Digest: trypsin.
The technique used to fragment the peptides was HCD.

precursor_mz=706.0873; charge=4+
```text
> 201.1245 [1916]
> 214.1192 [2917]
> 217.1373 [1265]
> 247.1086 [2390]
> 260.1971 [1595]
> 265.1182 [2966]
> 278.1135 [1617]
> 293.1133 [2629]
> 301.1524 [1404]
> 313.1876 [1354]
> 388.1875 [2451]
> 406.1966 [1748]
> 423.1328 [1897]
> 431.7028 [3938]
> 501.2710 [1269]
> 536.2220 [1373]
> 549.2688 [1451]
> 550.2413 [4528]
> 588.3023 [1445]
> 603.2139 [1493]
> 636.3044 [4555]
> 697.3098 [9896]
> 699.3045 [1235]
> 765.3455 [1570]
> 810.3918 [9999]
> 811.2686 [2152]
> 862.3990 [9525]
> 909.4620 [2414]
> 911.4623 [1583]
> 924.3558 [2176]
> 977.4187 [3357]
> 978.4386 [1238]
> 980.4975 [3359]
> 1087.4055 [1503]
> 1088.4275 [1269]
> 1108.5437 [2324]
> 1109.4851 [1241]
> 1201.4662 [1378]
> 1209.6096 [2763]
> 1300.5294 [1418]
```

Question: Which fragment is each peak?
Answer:
201.12 int. VT
214.12 int. NV
278.11 int. YN
301.15 int. TQA
313.19 int. NVV
423.13 b3+
536.22 b4+
550.24 y4+
697.31 y5+
810.39 y6+
811.27 b6+
909.46 y7+
924.36 b7+
980.50 y8+
1087.41 b8+
1108.54 y9+
1201.47 b9+
1209.61 y10+
1300.53 b10+

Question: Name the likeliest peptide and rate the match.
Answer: FDC[Carbamidomethyl]LC[Carbamidomethyl]DLYNVVNVTQAVIFC[Carbamidomethyl]NTR 99%